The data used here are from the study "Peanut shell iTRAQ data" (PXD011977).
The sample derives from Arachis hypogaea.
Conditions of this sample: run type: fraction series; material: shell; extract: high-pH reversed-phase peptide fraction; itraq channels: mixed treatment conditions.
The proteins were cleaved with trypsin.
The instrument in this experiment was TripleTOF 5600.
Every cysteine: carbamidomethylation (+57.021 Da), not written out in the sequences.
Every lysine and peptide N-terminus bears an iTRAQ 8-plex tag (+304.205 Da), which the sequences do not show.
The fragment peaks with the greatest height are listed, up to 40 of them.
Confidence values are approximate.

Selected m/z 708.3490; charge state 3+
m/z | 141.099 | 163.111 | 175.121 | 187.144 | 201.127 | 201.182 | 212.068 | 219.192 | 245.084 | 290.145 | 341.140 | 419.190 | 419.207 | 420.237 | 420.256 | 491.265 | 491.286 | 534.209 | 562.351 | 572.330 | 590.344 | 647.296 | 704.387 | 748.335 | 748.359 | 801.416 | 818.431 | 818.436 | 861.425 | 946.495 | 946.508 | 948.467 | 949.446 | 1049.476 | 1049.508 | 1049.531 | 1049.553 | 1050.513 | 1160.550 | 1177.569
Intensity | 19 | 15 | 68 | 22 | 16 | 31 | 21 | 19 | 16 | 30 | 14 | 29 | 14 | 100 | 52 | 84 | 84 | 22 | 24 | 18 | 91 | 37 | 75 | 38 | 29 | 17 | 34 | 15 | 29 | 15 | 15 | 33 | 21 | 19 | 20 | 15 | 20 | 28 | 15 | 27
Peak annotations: 175.12 is y1, 290.15 is y2, 419.19 is y3, 420.24 is b1, 491.29 is b2, 534.21 is y4, 562.35 is a3, 572.33 is b3-H2O, 590.34 is b3, 647.30 is y5, 704.39 is b4, 748.36 is y6, 801.42 is b5-NH3, 818.43 is b5, 861.43 is y7, 946.50 is b6, 948.47 is y8, 1049.51 is y9, 1160.55 is y10-NH3, 1177.57 is y10
Match: DAVNNQQTSLTIDEDR
Assignment confidence: confident, 99%
Mods: only the fixed ones
Error: -9.1 ppm
Matched intensity: 62%
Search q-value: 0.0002
Organism: Arachis hypogaea
Residues whose order the peaks leave open: none